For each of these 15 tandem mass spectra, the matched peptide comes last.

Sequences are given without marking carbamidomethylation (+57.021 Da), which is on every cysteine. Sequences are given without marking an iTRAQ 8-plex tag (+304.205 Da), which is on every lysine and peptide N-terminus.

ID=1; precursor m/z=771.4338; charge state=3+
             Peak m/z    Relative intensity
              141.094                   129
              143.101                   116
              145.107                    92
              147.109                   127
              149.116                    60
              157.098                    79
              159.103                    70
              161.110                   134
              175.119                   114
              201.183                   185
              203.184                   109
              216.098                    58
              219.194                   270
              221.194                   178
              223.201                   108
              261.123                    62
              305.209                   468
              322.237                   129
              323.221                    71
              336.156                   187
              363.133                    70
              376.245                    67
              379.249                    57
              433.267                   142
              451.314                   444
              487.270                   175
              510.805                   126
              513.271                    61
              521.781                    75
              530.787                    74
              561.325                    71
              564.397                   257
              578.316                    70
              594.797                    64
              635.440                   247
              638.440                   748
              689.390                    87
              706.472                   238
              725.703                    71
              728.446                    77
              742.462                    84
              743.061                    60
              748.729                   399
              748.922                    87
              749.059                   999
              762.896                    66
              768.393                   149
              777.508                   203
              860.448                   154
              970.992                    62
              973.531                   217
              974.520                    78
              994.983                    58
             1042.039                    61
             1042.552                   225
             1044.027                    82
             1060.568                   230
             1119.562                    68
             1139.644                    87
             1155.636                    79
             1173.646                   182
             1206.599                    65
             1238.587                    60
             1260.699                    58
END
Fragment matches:
whole tag 305.209
int. SQM(+15.99) 363.133
b1+ 433.267
y1+ 451.314
b2+ 561.325
y2+ 564.397
y3+ 635.440
b3+ 689.390
y4+ 706.472
y5+ 777.508
b5+ 860.448
b6+ 973.531
b7-H2O+ 1042.552
b7+ 1060.568
y8+ 1139.644
b8-H2O+ 1155.636
b8+ 1173.646
b9+ 1260.699
Proposed peptides:
1. QQQGNLSISQM(+15.99)AAALK (0.99)

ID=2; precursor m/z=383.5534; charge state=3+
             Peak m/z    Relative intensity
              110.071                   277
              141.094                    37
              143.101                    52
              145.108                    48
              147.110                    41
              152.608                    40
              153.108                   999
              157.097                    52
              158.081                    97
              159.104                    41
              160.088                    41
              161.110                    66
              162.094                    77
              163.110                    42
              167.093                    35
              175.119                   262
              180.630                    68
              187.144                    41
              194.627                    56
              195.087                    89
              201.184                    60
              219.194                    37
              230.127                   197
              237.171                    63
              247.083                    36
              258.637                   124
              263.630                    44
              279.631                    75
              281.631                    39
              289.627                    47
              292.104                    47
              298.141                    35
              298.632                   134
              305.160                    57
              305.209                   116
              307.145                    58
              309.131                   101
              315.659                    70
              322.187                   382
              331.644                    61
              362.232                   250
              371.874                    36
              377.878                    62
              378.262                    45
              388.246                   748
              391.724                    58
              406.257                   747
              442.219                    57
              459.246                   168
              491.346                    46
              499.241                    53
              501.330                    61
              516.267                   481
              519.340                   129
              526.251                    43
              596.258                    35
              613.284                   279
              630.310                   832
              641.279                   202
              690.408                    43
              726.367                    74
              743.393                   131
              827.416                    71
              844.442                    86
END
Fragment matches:
imm(H) 110.071
int. GH-CO 167.093
y1+ 175.119
int. GH 195.087
y3++ 230.127
y4++ 258.637
y2-NH3+ 305.160
y5-NH3++ 307.145
int. NGH 309.131
y5++ 315.659
y2+ 322.187
precursor-NH3+++ 377.878
a1+ 378.262
b1+ 406.257
y3-NH3+ 442.219
y3+ 459.246
a2+ 491.346
y4-NH3+ 499.241
b2-H2O+ 501.330
y4+ 516.267
b2+ 519.340
y5-NH3+ 613.284
y5+ 630.310
b4+ 690.408
y6-NH3+ 726.367
y6+ 743.393
Proposed peptides:
1. TINGHFR (0.99)

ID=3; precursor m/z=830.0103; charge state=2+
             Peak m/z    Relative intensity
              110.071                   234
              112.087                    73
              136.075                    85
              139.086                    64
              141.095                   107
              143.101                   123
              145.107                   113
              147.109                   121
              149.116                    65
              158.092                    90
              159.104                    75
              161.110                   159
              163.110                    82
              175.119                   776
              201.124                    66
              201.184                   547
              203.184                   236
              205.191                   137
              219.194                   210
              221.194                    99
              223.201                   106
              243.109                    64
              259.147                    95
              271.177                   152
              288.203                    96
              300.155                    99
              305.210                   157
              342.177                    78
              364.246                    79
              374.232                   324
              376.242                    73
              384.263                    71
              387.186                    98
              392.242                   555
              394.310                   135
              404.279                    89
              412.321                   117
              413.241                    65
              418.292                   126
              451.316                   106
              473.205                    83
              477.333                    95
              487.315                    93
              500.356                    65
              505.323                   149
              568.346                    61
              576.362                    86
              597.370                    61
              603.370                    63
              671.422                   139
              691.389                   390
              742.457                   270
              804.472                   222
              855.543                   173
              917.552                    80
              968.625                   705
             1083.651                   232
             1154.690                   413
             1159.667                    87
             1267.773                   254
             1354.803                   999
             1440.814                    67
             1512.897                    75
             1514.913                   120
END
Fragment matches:
imm(R-NH3) 112.087
y1-NH3+ 158.092
y1+ 175.119
int. AGN 243.109
y2-NH3+ 271.177
y2+ 288.203
int. IAD 300.155
whole tag 305.210
int. AGNV 342.177
a1+ 364.246
y3-NH3+ 384.263
b1+ 392.242
int. IADL 413.241
a2+ 477.333
b2-H2O+ 487.315
y4+ 500.356
b2+ 505.323
b3+ 576.362
y5-NH3+ 597.370
y6+ 671.422
b4+ 691.389
y7+ 742.457
b5+ 804.472
y8+ 855.543
b6+ 917.552
y9+ 968.625
y10+ 1083.651
y11+ 1154.690
b9+ 1159.667
y12+ 1267.773
b11-NH3+ 1354.803
Proposed peptides:
1. SIADLLAGNVLLR (0.99)

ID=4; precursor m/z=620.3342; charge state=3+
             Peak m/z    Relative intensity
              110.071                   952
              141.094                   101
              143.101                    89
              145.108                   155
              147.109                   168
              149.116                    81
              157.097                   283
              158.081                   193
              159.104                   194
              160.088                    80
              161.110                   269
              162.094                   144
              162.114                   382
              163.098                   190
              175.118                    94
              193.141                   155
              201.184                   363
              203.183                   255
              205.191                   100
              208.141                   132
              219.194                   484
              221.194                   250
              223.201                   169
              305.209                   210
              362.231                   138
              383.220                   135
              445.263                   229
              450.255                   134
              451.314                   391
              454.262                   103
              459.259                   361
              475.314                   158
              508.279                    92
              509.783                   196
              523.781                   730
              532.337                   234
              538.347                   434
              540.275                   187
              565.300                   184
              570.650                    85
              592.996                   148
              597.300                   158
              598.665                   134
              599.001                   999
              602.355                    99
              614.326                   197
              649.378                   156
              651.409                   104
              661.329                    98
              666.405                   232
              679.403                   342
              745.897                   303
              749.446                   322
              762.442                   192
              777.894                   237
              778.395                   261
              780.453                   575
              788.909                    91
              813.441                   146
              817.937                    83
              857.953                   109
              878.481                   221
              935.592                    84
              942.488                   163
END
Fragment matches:
imm(H) 110.071
whole tag 305.209
b1+ 362.231
b6-H2O++ 450.255
y1+ 451.314
b6++ 459.259
b2+ 475.314
y6-CH4SO++ 508.279
b7++ 523.781
b3+ 532.337
y2+ 538.347
y6++ 540.275
b8++ 597.300
precursor-CH4SO+++ 599.001
precursor-H2O+++ 614.326
y3-NH3+ 649.378
a4+ 651.409
b9++ 661.329
y3+ 666.405
b4+ 679.403
y4-CH4SO+ 749.446
b5-H2O+ 762.442
b5+ 780.453
y4+ 813.441
y5-CH4SO+ 878.481
y5+ 942.488
Proposed peptides:
1. GLGFTHEM(+15.99)QSK (0.99)

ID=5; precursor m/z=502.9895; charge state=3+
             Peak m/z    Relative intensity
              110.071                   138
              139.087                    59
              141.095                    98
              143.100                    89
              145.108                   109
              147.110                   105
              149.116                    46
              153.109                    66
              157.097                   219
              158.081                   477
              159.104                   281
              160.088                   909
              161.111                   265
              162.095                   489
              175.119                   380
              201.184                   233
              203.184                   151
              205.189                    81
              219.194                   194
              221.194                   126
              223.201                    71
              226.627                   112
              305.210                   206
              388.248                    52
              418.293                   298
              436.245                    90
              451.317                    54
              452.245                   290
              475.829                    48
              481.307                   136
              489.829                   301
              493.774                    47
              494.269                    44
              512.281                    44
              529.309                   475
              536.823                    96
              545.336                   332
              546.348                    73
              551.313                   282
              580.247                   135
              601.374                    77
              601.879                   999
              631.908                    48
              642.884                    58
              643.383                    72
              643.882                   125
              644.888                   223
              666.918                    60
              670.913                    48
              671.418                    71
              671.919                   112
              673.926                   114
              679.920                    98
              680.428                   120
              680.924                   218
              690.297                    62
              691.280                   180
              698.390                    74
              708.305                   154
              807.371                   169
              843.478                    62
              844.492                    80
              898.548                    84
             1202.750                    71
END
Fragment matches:
y1+ 175.119
whole tag 305.210
b1+ 418.293
y6++ 481.307
b3++ 489.829
y5-NH3+ 512.281
y5+ 529.309
y7-NH3++ 536.823
y7++ 545.336
b2+ 546.348
b7++ 666.918
Proposed peptides:
1. IQKPSVAR (0.95)

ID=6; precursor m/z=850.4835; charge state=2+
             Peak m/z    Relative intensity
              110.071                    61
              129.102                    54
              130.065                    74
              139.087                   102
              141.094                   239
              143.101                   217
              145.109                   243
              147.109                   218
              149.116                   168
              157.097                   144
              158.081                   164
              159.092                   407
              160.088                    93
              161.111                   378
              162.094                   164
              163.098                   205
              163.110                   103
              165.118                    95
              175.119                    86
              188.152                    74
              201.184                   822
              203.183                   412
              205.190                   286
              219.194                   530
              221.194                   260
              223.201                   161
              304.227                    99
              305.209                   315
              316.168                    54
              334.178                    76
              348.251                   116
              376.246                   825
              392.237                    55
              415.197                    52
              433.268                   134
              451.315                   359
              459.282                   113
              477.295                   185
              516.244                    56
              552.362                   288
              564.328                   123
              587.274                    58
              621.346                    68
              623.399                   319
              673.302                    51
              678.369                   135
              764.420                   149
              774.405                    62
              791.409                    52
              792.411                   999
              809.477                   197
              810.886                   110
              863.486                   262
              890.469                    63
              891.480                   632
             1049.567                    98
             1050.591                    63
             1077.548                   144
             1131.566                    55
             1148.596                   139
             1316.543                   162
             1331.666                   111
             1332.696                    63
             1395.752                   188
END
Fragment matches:
imm(W) 159.092
whole tag 305.209
a1+ 348.251
b1+ 376.246
y1+ 451.315
b2-H2O+ 459.282
b2+ 477.295
y2+ 552.362
b3+ 564.328
b4+ 621.346
y3+ 623.399
b5+ 678.369
a6+ 764.420
b6-H2O+ 774.405
b6+ 792.411
y4+ 809.477
a7+ 863.486
b7+ 891.480
a8+ 1049.567
b8+ 1077.548
b9-NH3+ 1131.566
b9+ 1148.596
Proposed peptides:
1. ATSGGNVWATK (0.99)

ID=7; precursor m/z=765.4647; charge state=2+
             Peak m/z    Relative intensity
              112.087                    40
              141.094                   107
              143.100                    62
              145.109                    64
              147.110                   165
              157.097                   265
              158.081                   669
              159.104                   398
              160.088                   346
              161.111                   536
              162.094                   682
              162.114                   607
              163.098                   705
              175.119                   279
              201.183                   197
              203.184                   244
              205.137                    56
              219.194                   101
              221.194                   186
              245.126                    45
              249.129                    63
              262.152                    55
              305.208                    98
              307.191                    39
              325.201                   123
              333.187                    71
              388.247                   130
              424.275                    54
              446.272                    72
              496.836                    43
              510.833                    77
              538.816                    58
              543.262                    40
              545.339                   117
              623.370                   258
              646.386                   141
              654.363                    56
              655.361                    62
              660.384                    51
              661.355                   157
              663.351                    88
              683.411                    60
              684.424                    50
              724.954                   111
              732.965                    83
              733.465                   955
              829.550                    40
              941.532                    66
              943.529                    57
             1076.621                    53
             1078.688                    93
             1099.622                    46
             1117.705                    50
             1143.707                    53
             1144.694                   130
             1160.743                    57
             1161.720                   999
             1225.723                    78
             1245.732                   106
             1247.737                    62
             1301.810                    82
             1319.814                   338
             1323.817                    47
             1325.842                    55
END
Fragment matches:
imm(R-NH3) 112.087
y1+ 175.119
y2-NH3+ 245.126
y2+ 262.152
y3+ 333.187
y4+ 446.272
y5+ 545.339
y6+ 646.386
precursor-CH4SO++ 733.465
y7+ 1078.688
Proposed peptides:
1. M(+15.99)KTVLASR (0.90)

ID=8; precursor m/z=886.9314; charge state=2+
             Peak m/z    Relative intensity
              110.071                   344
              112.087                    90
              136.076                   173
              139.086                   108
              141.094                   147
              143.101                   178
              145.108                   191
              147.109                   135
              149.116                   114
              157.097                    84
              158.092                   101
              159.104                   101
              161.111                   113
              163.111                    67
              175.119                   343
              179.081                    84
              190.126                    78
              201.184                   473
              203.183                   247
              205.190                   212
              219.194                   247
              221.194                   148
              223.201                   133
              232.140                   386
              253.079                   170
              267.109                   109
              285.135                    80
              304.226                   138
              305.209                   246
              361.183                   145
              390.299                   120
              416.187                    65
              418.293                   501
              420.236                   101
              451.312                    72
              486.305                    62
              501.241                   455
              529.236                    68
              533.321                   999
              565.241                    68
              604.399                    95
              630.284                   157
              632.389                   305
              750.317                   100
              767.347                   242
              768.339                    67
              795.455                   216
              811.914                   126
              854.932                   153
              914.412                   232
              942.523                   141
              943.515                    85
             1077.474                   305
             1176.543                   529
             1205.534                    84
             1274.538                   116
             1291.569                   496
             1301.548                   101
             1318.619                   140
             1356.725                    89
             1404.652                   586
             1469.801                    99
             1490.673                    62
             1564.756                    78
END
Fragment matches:
imm(H) 110.071
imm(R-NH3) 112.087
imm(Y) 136.076
y1-NH3+ 158.092
y1+ 175.119
y2+ 232.140
y3+ 361.183
a1+ 390.299
b1+ 418.293
y5-CH4SO+ 501.241
b2+ 533.321
y5+ 565.241
a3+ 604.399
y6-CH4SO+ 630.284
b3+ 632.389
y7-CH4SO+ 767.347
b4+ 795.455
precursor-CH4SO++ 854.932
y8-CH4SO+ 914.412
b5+ 942.523
y9-CH4SO+ 1077.474
y10-CH4SO+ 1176.543
y11-CH4SO+ 1291.569
Proposed peptides:
1. IDVYFHEGM(+15.99)EGR (0.99)

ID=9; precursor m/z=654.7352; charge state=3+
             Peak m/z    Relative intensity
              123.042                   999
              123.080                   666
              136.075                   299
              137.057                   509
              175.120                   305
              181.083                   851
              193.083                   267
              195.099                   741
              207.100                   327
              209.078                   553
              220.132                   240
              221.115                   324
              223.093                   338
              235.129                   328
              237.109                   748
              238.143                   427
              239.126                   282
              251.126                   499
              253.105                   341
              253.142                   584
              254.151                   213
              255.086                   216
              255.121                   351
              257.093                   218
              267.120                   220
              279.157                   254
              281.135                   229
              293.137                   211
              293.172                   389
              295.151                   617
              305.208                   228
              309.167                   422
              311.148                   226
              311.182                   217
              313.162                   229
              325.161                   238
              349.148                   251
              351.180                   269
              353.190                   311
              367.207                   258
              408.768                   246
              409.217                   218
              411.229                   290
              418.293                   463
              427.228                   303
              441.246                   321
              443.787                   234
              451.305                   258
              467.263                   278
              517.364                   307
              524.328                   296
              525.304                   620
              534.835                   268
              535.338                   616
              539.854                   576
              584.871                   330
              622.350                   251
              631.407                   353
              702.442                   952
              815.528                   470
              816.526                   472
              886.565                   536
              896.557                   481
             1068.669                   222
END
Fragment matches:
imm(Y) 136.075
b1+ 418.293
b2+ 517.364
b4+ 631.407
b5+ 702.442
b6+ 815.528
b6+ 13C 816.526
b7+ 886.565
b9-H2O+ 1068.669
Proposed peptides:
1. IVGGALAISVLYANLLA (0.90)

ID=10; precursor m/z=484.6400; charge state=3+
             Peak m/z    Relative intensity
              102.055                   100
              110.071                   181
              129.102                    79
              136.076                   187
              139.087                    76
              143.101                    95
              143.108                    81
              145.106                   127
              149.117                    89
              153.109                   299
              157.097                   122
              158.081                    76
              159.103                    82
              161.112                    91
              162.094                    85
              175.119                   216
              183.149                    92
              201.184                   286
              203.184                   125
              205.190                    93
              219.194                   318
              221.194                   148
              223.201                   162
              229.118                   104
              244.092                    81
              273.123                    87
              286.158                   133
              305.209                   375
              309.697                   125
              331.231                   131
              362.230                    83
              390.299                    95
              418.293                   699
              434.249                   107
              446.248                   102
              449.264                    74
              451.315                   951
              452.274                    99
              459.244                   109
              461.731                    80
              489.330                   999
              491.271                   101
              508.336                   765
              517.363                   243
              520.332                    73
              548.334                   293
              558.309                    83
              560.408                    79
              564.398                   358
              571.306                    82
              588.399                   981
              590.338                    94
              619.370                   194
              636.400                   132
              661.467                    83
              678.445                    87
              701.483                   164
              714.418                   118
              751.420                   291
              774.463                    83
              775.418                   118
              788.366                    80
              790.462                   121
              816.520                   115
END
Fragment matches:
int. ID 229.118
int. DQ 244.092
whole tag 305.209
a1+ 390.299
b1+ 418.293
y1+ 451.315
b2+ 489.330
y2+ 508.336
a3+ 560.408
b3+ 588.399
y3-NH3+ 619.370
y3+ 636.400
b4+ 701.483
y4+ 751.420
Proposed peptides:
1. IAVIDQGK (0.99)

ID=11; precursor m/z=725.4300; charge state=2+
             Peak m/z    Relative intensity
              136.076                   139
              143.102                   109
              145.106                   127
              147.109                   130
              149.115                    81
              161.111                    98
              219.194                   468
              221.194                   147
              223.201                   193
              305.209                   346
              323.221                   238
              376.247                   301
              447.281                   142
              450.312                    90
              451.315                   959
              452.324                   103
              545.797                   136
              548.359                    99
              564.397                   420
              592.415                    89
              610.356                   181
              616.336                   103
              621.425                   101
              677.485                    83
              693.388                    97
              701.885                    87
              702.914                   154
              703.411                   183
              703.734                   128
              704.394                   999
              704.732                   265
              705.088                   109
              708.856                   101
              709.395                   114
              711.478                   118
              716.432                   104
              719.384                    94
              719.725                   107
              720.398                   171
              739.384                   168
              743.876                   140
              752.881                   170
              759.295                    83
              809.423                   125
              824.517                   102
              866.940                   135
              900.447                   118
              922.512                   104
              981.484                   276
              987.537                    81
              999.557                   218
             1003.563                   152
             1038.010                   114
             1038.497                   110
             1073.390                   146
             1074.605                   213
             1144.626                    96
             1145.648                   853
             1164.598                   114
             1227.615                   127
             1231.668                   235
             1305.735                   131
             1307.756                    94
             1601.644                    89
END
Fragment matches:
imm(Y) 136.076
whole tag 305.209
b1+ 376.247
b2+ 447.281
y1+ 451.315
y2+ 564.397
b3+ 610.356
y3+ 711.478
precursor-H2O++ 716.432
b4+ 739.384
b6+ 999.557
y5+ 1003.563
y6+ 1074.605
Proposed peptides:
1. AAYEFLK (0.99)

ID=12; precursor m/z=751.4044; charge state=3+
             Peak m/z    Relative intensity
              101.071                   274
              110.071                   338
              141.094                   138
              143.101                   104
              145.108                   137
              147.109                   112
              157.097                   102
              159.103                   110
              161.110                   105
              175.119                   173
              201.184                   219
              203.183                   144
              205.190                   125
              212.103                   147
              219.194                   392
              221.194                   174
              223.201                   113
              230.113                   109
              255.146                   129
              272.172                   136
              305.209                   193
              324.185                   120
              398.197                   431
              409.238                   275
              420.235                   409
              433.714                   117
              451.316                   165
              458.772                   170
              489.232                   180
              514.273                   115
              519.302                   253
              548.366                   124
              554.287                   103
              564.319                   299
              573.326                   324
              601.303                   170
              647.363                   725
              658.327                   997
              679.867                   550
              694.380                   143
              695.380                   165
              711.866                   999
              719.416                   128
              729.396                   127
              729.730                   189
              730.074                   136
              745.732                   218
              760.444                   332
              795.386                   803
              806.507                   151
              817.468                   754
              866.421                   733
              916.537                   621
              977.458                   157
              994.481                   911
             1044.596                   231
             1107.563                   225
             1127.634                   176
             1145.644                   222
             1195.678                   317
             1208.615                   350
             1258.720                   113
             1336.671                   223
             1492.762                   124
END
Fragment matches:
imm(Q) 101.071
imm(H) 110.071
int. GV 157.097
y1+ 175.119
int. QT-H2O 212.103
int. QT 230.113
y2-NH3+ 255.146
y2+ 272.172
y8++ 398.197
b1+ 420.235
y9++ 433.714
y10-NH3++ 489.232
y5+ 514.273
b2+ 519.302
y11++ 554.287
y6+ 601.303
b3+ 647.363
y7+ 658.327
precursor-NH3+++ 745.732
b4+ 760.444
y8+ 795.386
b5+ 817.468
y9+ 866.421
b6+ 916.537
y10-NH3+ 977.458
y10+ 994.481
b7+ 1044.596
y11+ 1107.563
b8-H2O+ 1127.634
b8+ 1145.644
y12+ 1208.615
b9+ 1258.720
y13+ 1336.671
y15+ 1492.762
Proposed peptides:
1. DVQIGVQTIQAHGSGNAPR (0.99)

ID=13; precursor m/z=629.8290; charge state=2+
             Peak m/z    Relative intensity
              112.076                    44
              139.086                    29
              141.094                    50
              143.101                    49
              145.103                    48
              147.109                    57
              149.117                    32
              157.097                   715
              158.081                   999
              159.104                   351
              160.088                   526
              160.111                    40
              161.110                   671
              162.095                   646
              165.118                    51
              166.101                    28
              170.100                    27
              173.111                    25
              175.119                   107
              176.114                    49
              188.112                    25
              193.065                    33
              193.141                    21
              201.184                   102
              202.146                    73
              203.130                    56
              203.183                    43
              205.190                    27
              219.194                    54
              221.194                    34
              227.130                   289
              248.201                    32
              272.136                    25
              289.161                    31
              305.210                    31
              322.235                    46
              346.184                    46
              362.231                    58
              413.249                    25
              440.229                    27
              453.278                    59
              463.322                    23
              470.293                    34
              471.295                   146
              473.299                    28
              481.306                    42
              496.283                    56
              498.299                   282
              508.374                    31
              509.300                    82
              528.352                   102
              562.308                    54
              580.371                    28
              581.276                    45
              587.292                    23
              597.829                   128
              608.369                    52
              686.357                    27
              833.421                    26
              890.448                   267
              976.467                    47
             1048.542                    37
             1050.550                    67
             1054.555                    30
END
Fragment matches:
y1+ 175.119
y2-NH3+ 272.136
y2+ 289.161
whole tag 305.210
b1+ 362.231
a2+ 481.306
b2+ 509.300
a3+ 580.371
y5-CH4SO+ 587.292
precursor-CH4SO++ 597.829
b3+ 608.369
y6-CH4SO+ 686.357
y7-CH4SO+ 833.421
Proposed peptides:
1. GFVQSM(+15.99)NR (0.90)

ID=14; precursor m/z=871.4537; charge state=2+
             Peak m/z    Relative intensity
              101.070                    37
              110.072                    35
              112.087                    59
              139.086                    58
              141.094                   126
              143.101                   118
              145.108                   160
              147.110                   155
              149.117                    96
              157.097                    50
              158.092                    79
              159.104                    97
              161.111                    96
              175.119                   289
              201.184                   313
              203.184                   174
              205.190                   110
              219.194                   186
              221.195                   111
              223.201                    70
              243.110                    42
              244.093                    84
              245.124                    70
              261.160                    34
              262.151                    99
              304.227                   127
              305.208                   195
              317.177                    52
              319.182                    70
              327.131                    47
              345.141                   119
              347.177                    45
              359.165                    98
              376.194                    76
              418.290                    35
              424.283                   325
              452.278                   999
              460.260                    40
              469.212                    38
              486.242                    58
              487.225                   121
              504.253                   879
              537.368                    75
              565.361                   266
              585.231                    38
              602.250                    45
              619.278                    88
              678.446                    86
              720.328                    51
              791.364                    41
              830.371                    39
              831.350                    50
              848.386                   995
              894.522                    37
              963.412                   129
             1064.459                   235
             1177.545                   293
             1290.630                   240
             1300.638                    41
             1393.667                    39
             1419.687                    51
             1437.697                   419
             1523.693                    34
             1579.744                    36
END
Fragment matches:
imm(Q) 101.070
imm(R-NH3) 112.087
y1-NH3+ 158.092
y1+ 175.119
int. QN 243.110
int. DQ 244.093
y2-NH3+ 245.124
y2+ 262.151
int. TDQ-H2O 327.131
int. TDQ 345.141
y3-NH3+ 359.165
y3+ 376.194
a1+ 424.283
b1+ 452.278
y4-H2O+ 486.242
y4-NH3+ 487.225
y4+ 504.253
a2+ 537.368
b2+ 565.361
y5-NH3+ 602.250
y5+ 619.278
b3+ 678.446
y6+ 720.328
y7+ 791.364
y8-H2O+ 830.371
y8+ 848.386
b5+ 894.522
y9+ 963.412
y10+ 1064.459
y11+ 1177.545
y12+ 1290.630
Proposed peptides:
1. FILTDGATDQNSR (0.99)

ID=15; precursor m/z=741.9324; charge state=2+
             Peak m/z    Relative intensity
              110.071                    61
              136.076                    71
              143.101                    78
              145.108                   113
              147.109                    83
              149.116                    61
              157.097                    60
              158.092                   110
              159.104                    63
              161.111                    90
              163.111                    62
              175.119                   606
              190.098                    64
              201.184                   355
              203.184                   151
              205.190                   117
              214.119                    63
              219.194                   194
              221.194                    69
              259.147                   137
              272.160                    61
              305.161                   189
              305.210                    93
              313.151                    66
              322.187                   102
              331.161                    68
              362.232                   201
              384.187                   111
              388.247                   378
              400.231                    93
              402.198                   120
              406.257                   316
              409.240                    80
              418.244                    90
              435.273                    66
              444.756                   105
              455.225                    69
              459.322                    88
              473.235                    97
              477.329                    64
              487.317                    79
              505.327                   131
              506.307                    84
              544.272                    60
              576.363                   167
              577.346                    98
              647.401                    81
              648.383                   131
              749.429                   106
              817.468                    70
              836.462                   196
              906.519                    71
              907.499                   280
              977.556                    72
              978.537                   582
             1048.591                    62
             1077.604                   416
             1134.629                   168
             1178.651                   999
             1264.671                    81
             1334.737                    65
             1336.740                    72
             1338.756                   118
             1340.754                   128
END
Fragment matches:
y1-NH3+ 158.092
y1+ 175.119
int. AAA 214.119
y2-NH3+ 305.161
whole tag 305.210
y2+ 322.187
int. AAST 331.161
b1+ 406.257
y3-NH3+ 418.244
y3+ 435.273
a2+ 477.329
b2-H2O+ 487.317
b2+ 505.327
y4+ 506.307
b3+ 576.363
y5+ 577.346
b4+ 647.401
y6+ 648.383
y7+ 749.429
b6-H2O+ 817.468
y8+ 836.462
b7+ 906.519
y9+ 907.499
b8+ 977.556
y10+ 978.537
b9+ 1048.591
y11+ 1077.604
Proposed peptides:
1. TVAASTAAALFR (0.99)

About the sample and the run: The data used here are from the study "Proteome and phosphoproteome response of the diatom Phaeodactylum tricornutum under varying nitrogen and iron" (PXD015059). Source organism: Phaeodactylum tricornutum. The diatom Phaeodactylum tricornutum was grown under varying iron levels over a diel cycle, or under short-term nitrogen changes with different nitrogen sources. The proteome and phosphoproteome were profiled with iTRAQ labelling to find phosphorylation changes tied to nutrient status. Proteolysis was carried out with trypsin. Mass spectrometer used: LTQ Orbitrap Velos.